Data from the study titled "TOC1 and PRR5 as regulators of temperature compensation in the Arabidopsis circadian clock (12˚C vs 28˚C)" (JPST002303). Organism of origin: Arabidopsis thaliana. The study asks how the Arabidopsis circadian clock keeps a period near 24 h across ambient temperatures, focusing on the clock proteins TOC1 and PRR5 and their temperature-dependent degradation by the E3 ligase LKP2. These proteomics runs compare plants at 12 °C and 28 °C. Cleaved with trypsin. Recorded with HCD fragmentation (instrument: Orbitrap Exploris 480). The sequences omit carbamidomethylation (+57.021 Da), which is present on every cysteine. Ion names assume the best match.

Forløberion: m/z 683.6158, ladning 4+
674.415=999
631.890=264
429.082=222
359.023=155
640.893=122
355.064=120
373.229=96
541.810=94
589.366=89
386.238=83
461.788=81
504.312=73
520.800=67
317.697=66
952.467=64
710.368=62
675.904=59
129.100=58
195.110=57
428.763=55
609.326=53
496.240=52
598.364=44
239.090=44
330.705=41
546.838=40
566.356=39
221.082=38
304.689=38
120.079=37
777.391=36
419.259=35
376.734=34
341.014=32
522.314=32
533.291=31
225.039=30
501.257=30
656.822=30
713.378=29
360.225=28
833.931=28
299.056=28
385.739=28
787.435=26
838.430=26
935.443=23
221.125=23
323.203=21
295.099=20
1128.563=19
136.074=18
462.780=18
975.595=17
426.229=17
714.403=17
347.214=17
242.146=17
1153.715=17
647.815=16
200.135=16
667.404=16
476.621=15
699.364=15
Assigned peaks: 496.240 (y4), 609.326 (y5), 710.368 (y6), 838.430 (y7), 952.467 (y8), 200.135 (b2), 501.257 (b5), 1128.563 (b10), 656.822 (b12(2+)), 777.391 (b14(2+)), 833.931 (b15(2+)), 935.443 (y8-17), 647.815 (b12-18(2+)), 136.074 (Y immonium)
Match: AKETAPCKEIPSLQLINQTLSYAR (90%)
Modifications: only the fixed ones
Elemental formula: C119H199N33O38S
Precursor mass error: -1.2 ppm
Intensity explained: 11%
Precursor neutral mass: 2730.434 Da
Residues the ladder does not order: A1-K2, E3-A5, P6-I10, P11-S12, L13-Q14, S21-R24